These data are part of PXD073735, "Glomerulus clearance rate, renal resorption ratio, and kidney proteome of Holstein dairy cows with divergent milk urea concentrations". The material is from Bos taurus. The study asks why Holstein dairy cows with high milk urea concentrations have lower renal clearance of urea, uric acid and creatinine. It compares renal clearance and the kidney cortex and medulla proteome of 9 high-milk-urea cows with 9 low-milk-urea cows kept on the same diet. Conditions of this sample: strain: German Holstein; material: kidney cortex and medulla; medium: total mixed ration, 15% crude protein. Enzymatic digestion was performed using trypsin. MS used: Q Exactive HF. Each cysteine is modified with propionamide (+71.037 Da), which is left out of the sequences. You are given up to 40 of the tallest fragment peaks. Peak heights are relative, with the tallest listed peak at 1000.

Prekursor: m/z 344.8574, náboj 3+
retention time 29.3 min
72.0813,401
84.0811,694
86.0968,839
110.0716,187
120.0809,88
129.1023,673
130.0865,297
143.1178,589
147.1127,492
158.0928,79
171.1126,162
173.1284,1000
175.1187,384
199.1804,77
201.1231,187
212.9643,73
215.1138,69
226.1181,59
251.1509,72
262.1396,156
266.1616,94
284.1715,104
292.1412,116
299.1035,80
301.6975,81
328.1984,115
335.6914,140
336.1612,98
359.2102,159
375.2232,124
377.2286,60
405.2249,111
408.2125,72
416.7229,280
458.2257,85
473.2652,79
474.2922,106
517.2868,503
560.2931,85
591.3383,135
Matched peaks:
y1: 147.11
y2: 262.14
y3: 375.22
y4: 474.29
y5(2+): 301.70
y6(2+): 359.21
y7(2+): 416.72
y8(2+): 473.27
b2: 201.12
y1-H2O: 129.10
y1-NH3: 130.09
y7-NH3(2+): 408.21
a2: 173.13
internal DDKV: 458.23
immonium V: 72.08
immonium K-NH3: 84.08
immonium L/I: 86.10
Best hit: SLDDKVLDK [high, 99%]
Modified residues: none | Molecular formula: C44H77N11O17 | Theoretical neutral mass: 1031.5499 Da | Explained intensity: 62% | Cleavages seen: 8 of 8 | Neutral mass: 1031.550 Da | Residues the ladder does not order: none